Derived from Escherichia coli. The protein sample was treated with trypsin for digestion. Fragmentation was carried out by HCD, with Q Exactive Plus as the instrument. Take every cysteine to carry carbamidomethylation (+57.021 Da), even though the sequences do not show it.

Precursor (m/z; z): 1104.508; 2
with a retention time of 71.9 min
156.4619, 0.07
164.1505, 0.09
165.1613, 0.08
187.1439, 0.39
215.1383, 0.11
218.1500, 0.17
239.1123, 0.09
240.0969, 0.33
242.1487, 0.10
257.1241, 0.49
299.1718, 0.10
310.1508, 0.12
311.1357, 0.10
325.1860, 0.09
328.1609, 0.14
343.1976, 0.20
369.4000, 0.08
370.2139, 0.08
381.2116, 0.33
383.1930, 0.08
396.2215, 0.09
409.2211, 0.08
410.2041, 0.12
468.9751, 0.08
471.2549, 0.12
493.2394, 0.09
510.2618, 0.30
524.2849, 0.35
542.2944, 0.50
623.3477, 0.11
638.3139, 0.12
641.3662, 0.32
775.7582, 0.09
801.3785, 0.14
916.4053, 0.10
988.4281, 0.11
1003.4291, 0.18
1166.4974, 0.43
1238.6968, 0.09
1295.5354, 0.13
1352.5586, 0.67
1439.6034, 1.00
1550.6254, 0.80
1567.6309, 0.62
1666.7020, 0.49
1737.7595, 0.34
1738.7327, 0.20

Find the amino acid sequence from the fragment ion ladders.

In neutral form, the 2+ precursor at m/z 1104.508 has a mass of 2207.001 Da.

y-ion series, C-terminus onward, starting at 19.018 (water plus a proton):
y2 218.1500: +199.1322 = a gap that may be A + K (this step gives no order)
y3 381.2116: +163.0616 = Y
y4 510.2618: +129.0502 = E
y5 638.3139: +128.0521 = Q
y6 801.3785: +163.0646 = Y
y7 916.4053: +115.0268 = D
y8 1003.4291: +87.0238 = S
y9 1166.4974: +163.0683 = Y
y10 1295.5354: +129.0380 = E
y11 1352.5586: +57.0232 = G
y12 1439.6034: +87.0448 = S
y ion 1737.7595: +298.1561 = a gap, left open
Interval from the last y ion to the full peptide (MH+): 470.25 = a gap, left open

The b ions, taken from the N-terminus, build up from a proton (1.007):
b2 215.1383: +214.1310 = a gap that may be L/I + T (this step gives no order)
b3 343.1976: +128.0593 = Q
b4 471.2549: +128.0573 = Q
b5 542.2944: +71.0395 = A
b6 641.3662: +99.0718 = V

b 641.3662 plus y 1439.6034 differs from the neutral mass plus two protons by 128.05 = Q

That gives <214.1310>QQAVQSGEYSDYQEY<199.1322>; these steps do not settle the rest.

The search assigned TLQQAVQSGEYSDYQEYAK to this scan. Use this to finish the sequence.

214.1310 Da is TL, whose residues add up to 214.132.
199.1322 Da is AK, whose residues add up to 199.132.
The peptide's calculated mass is 2207.002 Da.

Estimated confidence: very high, 99%
Fragment annotation:
a2 187.1439
b2 215.1383
y2 218.1500
int. LQ 242.1487
int. QQ 257.1241
int. QAV 299.1718
b3-H2O 325.1860
int. QQA 328.1609
b3 343.1976
y3 381.2116
b4 471.2549
y4 510.2618
b5-H2O 524.2849
b5 542.2944
b6-H2O 623.3477
y5 638.3139
b6 641.3662
y6 801.3785
y7 916.4053
y17-H2O^2+ 988.4281
y8 1003.4291
y9 1166.4974
y10 1295.5354
y11 1352.5586
y12 1439.6034
y13-NH3 1550.6254
y13 1567.6309
y14 1666.7020
y15 1737.7595